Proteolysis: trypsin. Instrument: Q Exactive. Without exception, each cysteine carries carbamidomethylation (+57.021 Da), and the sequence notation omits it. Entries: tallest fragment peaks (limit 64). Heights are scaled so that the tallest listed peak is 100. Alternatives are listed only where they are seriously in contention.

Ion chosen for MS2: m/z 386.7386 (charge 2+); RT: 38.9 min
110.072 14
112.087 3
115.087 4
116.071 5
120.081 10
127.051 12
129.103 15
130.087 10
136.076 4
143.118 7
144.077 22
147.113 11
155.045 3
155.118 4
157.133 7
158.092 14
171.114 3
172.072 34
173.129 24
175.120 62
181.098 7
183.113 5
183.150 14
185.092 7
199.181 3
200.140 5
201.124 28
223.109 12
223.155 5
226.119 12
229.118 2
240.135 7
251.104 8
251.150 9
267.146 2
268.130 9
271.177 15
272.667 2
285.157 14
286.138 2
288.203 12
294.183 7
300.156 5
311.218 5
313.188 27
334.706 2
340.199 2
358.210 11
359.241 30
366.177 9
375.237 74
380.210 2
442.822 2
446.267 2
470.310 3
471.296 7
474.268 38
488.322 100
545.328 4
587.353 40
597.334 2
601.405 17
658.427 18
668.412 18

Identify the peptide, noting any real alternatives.
  NGLITVR	0.98

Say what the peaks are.
y1: 175.120
y3: 375.237
y4: 488.322
y5: 601.405
y6: 658.427
b2: 172.072
b3: 285.157
y1-NH3: 158.092
y3-NH3: 358.210
y4-H2O: 470.310
y4-NH3: 471.296
b2-NH3: 155.045
b3-H2O: 267.146
b3-NH3: 268.130
a2: 144.077
int(GL-CO): 143.118
int(GL): 171.114
int(TV-CO): 173.129
int(TV-H2O): 183.113
int(TV): 201.124
Imm-R-NH3: 112.087

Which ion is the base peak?
m/z: 488.322 | Ion: y4 | Description: the last 4 residues (ITVR), charge 1+

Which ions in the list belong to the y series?
y1, y3, y4, y5 and y6.